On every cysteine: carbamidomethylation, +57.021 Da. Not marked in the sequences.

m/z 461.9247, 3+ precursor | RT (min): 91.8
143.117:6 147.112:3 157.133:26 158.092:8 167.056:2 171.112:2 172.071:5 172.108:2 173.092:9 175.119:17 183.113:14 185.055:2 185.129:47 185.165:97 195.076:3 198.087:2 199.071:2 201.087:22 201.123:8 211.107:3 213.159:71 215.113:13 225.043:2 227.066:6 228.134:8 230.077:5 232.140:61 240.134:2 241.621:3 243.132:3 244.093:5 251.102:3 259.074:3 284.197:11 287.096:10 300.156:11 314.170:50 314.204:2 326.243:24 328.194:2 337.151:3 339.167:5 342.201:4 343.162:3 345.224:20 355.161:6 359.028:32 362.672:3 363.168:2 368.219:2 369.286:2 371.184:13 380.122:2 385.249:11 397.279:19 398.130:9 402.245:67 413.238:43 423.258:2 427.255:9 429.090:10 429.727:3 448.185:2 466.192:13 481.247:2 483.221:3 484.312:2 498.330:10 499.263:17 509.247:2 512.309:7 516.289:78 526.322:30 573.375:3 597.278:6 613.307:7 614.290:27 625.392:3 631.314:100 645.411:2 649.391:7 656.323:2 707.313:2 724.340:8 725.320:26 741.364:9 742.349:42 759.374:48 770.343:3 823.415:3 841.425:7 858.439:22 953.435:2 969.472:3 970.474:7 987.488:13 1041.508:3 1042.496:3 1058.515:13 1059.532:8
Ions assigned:
* 175.119 = y1
* 232.140 = y2
* 345.224 = y3
* 402.245 = y4
* 516.289 = y5
* 631.314 = y6
* 759.374 = y7
* 858.439 = y8
* 429.727 = y8^2+
* 987.488 = y9
* 1058.515 = y10
* 213.159 = b2
* 326.243 = b3
* 397.279 = b4
* 526.322 = b5
* 625.392 = b6
* 158.092 = y1-NH3
* 215.113 = y2-NH3
* 328.194 = y3-NH3
* 499.263 = y5-NH3
* 613.307 = y6-H2O
* 614.290 = y6-NH3
* 741.364 = y7-H2O
* 742.349 = y7-NH3
* 371.184 = y7-H2O^2+
* 969.472 = y9-H2O
* 185.165 = a2
* 369.286 = a4
* 498.330 = a5
* 143.117 = int(GI-CO)
* 157.133 = int(LA-CO)
* 171.112 = int(GI)
* 172.071 = int(NG)
* 173.092 = int(AE-CO)
* 185.129 = int(LA)
* 201.087 = int(AE)
* 228.134 = int(VQ)
* 230.077 = int(DN)
* 244.093 = int(QD)
* 284.197 = int(VLA)
* 287.096 = int(DNG)
* 300.156 = int(AEV)
* 314.170 = int(LAE)
* 343.162 = int(VQD)
* 413.238 = int(VLAE)
Ranked matches:
- IVLAEVQDNGIGR, probability 0.99
Mods: none | Precursor error: +0.4 ppm | Explained intensity: 79% | Observed mass: 1382.752 Da | Order taken from the database: I1-V2

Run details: Experimental condition: organism: Bdellovibrio bacteriovorus; material: cells; extract: whole cell extract; method: Q Exactive, HCD, 120 min gradient. The peptides come from proteins digested with trypsin. The spectra were recorded with HCD fragmentation.